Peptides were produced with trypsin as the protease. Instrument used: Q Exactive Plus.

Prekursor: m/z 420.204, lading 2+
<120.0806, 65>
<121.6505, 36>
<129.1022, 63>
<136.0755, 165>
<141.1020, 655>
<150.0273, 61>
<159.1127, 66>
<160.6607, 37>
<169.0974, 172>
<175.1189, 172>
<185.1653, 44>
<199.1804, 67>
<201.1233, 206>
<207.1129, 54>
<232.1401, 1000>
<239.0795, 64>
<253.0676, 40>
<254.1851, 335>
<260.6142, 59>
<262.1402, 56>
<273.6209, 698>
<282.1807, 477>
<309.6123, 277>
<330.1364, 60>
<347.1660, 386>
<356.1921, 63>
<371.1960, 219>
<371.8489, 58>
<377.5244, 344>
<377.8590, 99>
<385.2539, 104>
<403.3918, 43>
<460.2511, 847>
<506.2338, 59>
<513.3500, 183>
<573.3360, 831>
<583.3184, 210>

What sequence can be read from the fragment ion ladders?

Given a precursor m/z of 420.204 and a charge of 2+, the neutral mass equals 838.393 Da.

From a start of water plus a proton (19.018), the y ions read from the C-terminal end:
y1 175.1189: +156.1011 = R
y2 232.1401: +57.0212 = G
y3 347.1660: +115.0259 = D
y4 460.2511: +113.0851 = L/I
y5 573.3360: +113.0849 = L/I
Delta mass, final y ion to intact peptide (MH+): 266.06 = an unread stretch

What the steps support is [266.06]LLDGR; they leave the rest open. Each L may be isoleucine.

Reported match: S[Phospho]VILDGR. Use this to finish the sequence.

266.06 = S[Phospho]V (calculated 266.067)
Total: 838.395 Da calculated, 838.393 Da from the precursor.

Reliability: very strong
Ion assignments:
b2-H3PO4: 169.0974
y1: 175.1189
y2: 232.1401
a2: 239.0795
b3-H3PO4: 282.1807
y3: 347.1660
y4: 460.2511
y5: 573.3360